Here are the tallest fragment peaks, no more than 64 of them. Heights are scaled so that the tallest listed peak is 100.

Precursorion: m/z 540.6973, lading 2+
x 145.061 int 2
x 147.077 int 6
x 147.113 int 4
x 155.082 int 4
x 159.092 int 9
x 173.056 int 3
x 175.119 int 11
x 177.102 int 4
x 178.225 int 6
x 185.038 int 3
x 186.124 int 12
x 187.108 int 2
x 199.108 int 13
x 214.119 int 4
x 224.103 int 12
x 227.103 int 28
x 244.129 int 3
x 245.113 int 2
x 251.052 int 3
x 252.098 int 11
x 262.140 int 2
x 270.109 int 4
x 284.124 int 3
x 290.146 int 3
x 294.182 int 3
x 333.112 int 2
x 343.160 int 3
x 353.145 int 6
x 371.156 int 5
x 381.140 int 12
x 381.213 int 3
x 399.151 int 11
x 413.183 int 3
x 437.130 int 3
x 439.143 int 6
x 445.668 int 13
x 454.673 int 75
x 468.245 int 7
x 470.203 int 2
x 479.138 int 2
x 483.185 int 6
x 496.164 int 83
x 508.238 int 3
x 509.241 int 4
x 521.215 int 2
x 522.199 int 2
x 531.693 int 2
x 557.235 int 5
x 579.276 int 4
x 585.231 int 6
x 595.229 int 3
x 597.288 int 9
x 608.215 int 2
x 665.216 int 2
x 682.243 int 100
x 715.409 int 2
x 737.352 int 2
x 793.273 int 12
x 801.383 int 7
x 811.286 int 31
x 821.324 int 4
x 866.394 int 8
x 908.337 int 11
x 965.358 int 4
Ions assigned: 175.12 y1 +R | 290.15 y2 +D | 439.14 y3 +C[+45.9877] | 496.16 y4 +G | 682.24 y5 +W | 811.29 y6 +E | 908.34 y7 +P | 454.67 y7 2+ | 965.36 y8 +G | 483.19 y8 2+ | 173.06 b2 +N[+0.9840]G | 270.11 b3 +P | 399.15 b4 +E | 585.23 b5 +W | 479.14 y4-NH3 | 665.22 y5-NH3 | 333.11 y5-NH3 2+ | 793.27 y6-H2O | 445.67 y7-H2O 2+ | 252.10 b3-H2O | 381.14 b4-H2O | 145.06 a2 | 371.16 a4 | 557.24 a5 | 531.69 p-H2O 2+ | 155.08 int GP | 199.11 int PE-CO | 227.10 int PE | 284.12 int GPE | 413.18 int PEW | 470.20 int GPEW | 159.09 immonium W
What it could be:
1. N[+0.9840]GPEWGC[+45.9877]DR (0.99)
Chemical formula: C43H61N13O16S2
Theoretical neutral mass: 1079.3801 Da
Cleavages seen: 8 of 8
Source protein: Probable helicase senataxin (Setx, A2AKX3)
Protein positions: 727-735
Taxon: Mus musculus
Measured neutral mass: 1079.380 Da
Residues the ladder does not order: none

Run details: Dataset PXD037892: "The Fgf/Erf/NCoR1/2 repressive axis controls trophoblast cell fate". Source species: Mus musculus. Digestion of the proteins employed trypsin. Peptide fragmentation: HCD.